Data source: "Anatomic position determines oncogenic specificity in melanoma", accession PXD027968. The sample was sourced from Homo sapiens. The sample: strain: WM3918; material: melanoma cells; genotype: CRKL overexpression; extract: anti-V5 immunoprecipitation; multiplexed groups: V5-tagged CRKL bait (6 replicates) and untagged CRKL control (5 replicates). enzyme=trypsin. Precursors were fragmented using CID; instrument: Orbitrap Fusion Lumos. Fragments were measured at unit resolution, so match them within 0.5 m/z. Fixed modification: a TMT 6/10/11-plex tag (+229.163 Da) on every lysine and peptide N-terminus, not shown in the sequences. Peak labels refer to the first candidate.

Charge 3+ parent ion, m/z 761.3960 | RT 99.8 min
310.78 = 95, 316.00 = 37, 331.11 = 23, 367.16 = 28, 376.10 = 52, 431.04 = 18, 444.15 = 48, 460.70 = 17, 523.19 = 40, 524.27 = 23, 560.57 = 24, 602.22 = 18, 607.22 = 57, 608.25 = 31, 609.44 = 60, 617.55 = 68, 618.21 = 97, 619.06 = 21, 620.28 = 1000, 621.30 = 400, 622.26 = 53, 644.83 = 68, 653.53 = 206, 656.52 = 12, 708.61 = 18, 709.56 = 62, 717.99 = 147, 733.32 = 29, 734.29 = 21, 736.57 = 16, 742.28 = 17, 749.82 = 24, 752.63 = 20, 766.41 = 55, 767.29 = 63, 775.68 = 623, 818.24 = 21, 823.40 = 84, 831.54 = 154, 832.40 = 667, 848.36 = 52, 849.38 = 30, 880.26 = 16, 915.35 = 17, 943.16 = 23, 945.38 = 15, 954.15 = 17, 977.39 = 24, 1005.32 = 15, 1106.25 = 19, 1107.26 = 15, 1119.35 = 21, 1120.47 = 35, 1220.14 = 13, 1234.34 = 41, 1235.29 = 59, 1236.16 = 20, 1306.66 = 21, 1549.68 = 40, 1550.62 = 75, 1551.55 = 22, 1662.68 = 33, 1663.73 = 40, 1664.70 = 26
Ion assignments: [(310.78, "y3++"), (331.11, "b1"), (367.16, "y4++"), (376.10, "y1"), (444.15, "b2"), (523.19, "y2"), (607.22, "b3"), (618.21, "b9++"), (620.28, "y3"), (621.30, "y3 isotope"), (653.53, "b10++"), (717.99, "b11++"), (733.32, "y4"), (766.41, "b12-H2O++"), (775.68, "b12++"), (831.54, "b13++"), (848.36, "y5"), (849.38, "y5 isotope"), (977.39, "y6"), (1119.35, "b8"), (1234.34, "b9"), (1549.68, "b12"), (1662.68, "b13"), (1663.73, "b13 isotope")]
Interpretation: TLYD(-18.01)FPGNDAEDLPFK
Posterior probability: 70%
Close rivals: TLYDFPGND(-18.01)AEDLPFK, 15%; something unlisted, 15%
Protein match: Crk-like protein (CRKL, P46109) | Position in protein: 130-145 | Organism: Homo sapiens | Neutral mass: 2281.166 Da